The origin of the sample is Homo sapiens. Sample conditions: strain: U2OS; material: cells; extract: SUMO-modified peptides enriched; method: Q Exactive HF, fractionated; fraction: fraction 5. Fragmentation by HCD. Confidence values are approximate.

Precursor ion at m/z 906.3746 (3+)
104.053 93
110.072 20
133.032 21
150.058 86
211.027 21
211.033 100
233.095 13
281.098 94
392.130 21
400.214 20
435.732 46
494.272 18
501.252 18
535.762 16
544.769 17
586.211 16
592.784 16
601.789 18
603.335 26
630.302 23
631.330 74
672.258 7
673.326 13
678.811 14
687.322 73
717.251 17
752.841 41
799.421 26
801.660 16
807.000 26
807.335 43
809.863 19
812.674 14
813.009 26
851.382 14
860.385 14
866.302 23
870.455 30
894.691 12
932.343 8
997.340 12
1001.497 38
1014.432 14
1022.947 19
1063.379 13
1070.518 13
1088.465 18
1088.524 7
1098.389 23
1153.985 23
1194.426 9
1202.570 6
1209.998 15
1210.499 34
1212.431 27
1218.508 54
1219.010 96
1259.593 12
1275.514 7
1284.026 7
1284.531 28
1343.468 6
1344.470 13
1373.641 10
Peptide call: AALTHHPAAMSNGNMNTMGHMMEMM at M+1
Match probability: 0.90
Lower-ranked matches: nothing close
Elemental formula: C108H174N34O34S7
Monoisotopic mass: 2715.0977 Da
Share of listed intensity explained: 79%
Source protein: Cyclic AMP-responsive element-binding protein 5 (CREB5, Q02930)
Residues: 238-262
Neutral mass: 2716.102 Da (M+1 peak)
Residues whose order the peaks leave open: A1-H5, P7-A8, G19-H20
Peak assignments: 1219.010 b23^2 M+1 | 281.098 y2 | 104.053 immonium M | 150.058 y1 | 631.330 b6 | 687.322 b14^2 | 1218.508 b23^2 | 435.732 b9^2 | 752.841 b15^2 | 1001.497 b10 | 1210.499 b23-NH3^2 M+1 | 870.455 b9 | 1284.531 b24^2 M+1 | 1212.431 y10 | 603.335 a6 | 799.421 b8 | 866.302 y7 | 630.302 b13^2 | 1153.985 b22^2 | 1098.389 y9 | 392.130 y3-H2O | 400.214 b8^2 | 110.072 immonium H | 1022.947 b20^2 | 809.863 b16^2 | 601.789 b12^2 | 501.252 b10^2 | 1088.465 b21^2 | 494.272 b5 | 544.769 b11^2 | 592.784 b12-H2O^2 | 535.762 b11-H2O^2 | 1209.998 b23-NH3^2 | 851.382 b17-H2O^2 | 1014.432 b20-NH3^2 | 678.811 b14-NH3^2 | 860.385 b17^2 | 1070.518 b11-H2O | 233.095 int. TM | 1344.470 y11 M+1 | 1259.593 b13 | 997.340 y8 | 1373.641 b14 | 1194.426 y10-H2O | 1275.514 b24-NH3^2 | 1088.524 b11 | 1284.026 b24^2 | 1343.468 y11 | 1202.570 b12